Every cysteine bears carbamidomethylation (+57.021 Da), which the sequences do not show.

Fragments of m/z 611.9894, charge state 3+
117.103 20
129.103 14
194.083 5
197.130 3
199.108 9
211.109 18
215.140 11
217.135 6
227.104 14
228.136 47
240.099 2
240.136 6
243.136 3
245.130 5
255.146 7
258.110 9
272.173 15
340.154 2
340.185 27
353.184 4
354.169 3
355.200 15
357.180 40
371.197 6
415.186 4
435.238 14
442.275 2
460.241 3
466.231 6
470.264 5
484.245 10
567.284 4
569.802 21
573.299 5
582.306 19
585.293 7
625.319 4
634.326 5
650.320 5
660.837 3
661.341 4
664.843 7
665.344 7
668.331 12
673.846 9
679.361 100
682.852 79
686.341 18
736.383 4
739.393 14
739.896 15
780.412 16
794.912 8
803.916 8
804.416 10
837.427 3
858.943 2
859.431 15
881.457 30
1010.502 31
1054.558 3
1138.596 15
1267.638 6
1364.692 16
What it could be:
1. VQEIPQ[Deamidated]KETTPFYPR (99%)
Molecular formula: C84H128N20O26
Intensity explained: 86%
Bonds covered: 12 of 14
Species: Homo sapiens
Observed mass: 1832.946 Da
Residues whose order the peaks leave open: V1-Q2, P14-R15
Ion assignments: y2 = 272.173, y3 = 435.238, y4 = 582.306, y5 = 679.361, y5++ = 340.185, y6 = 780.412, y7 = 881.457, y8 = 1010.502, y9 = 1138.596, y9++ = 569.802, y10 = 1267.638, y10++ = 634.326, y11 = 1364.692, y11++ = 682.852, y12++ = 739.393, y13++ = 803.916, b2 = 228.136, b3 = 357.180, b4 = 470.264, b9 = 1054.558, y2-NH3 = 255.146, y10-H2O++ = 625.319, y11-H2O++ = 673.846, y13-H2O++ = 794.912, y14-H2O++ = 858.943, y14-NH3++ = 859.431, b2-NH3 = 211.109, b3-NH3 = 340.154, internal TP = 199.108, internal EI-CO = 215.140, internal PF-CO = 217.135, internal PQ[Deamidated] = 227.104, internal QE-H2O = 240.099, internal EI = 243.136, internal PF = 245.130, internal QE = 258.110, internal QEI-H2O = 353.184, internal PQ[Deamidated]K = 355.200, internal QEI = 371.197, internal KETT = 460.241, internal PQ[Deamidated]KE = 484.245, internal PQ[Deamidated]KET = 585.293, internal PQ[Deamidated]KETT = 686.341, y12++ isotope = 739.896, y13++ isotope = 804.416

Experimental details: Derived from Homo sapiens. Protease used: trypsin. Fragmentation = HCD.